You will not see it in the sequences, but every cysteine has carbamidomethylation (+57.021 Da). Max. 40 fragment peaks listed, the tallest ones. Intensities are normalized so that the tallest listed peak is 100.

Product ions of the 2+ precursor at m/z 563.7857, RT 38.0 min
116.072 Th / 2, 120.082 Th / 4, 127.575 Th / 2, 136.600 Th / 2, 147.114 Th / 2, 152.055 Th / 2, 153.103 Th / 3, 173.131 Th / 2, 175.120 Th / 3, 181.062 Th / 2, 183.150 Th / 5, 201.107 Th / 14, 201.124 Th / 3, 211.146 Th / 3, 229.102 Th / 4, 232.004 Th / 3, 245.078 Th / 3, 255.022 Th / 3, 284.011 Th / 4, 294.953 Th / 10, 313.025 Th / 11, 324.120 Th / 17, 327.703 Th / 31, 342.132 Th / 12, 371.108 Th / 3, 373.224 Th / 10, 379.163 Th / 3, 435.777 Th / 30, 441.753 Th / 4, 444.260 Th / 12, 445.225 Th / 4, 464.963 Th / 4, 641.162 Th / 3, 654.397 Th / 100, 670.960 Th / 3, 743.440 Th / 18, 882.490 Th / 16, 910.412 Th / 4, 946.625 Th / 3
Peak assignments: y1 +R (175.120), y3 +PT (373.224), y4 +A (444.260), y6 +PL (654.397), y6(2+) (327.703), y8 +PM (882.490), y8(2+) (441.753), b2 +Q[+0.9840]D (245.078), b3 +P (342.132), b3-H2O (324.120), int(PL-CO) (183.150), int(PM-CO) (201.107), int(PL) (211.146), int(PM) (229.102)
Proposed peptide: Q[+0.9840]DPMPLAPTR, near certain, 99%
Intensity explained: 65%
Bonds covered: 6 of 9
Source protein: Tribbles homolog 3 (TRIB3, Q96RU7)
Species: Homo sapiens

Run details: The sample was obtained from Homo sapiens. The digest was prepared with trypsin. The fragments were produced by HCD.